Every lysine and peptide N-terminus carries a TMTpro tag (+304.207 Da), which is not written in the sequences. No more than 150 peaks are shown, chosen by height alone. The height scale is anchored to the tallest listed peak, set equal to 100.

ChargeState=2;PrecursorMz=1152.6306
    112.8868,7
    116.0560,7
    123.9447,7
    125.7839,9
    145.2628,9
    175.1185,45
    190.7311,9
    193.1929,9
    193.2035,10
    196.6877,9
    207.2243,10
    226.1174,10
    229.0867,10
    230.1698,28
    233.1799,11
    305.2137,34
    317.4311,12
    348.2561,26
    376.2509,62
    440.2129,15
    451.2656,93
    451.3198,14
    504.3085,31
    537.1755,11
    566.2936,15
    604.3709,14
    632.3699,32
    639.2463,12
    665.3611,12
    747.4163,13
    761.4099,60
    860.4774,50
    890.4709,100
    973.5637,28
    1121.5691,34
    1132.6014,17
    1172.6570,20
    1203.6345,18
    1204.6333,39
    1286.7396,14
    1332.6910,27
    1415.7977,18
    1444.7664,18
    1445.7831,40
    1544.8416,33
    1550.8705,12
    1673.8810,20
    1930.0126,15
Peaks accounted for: 175.1185 y(1), 226.1174 int(PQ), 305.2137 intact tag, 348.2561 a(1), 376.2509 b(1), 440.2129 int(PQVD), 451.2656 y(3), 504.3085 b(2), 566.2936 y(4), 604.3709 a(3), 632.3699 b(3), 665.3611 y(5), 761.4099 b(4), 860.4774 b(5), 890.4709 y(7), 973.5637 b(6), 1132.6014 y(9), 1172.6570 b(8), 1203.6345 y(10), 1444.7664 y(12)
Sequences that fit:
#1 AQQEVLQALEPQVDYLR, probability 99%
Chemical formula: C96[13C]7H167N25[15N]2O32 | Monoisotopic mass: 2303.2446 Da | Error: +0.9 ppm | Intensity explained: 61% | Bonds covered: 13 of 16 | Source protein: Microtubule-actin cross-linking factor 1, isoforms 1/2/3/4 (Macf1, Q9QXZ0) | Observed mass: 2303.247 Da | Order not shown by the fragments: L9-E10, P11-Q12, Y15-L16

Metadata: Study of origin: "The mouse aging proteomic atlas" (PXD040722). organism=Mus musculus. Proteolysis was carried out with trypsin. Acquisition instrument: Orbitrap Fusion Lumos.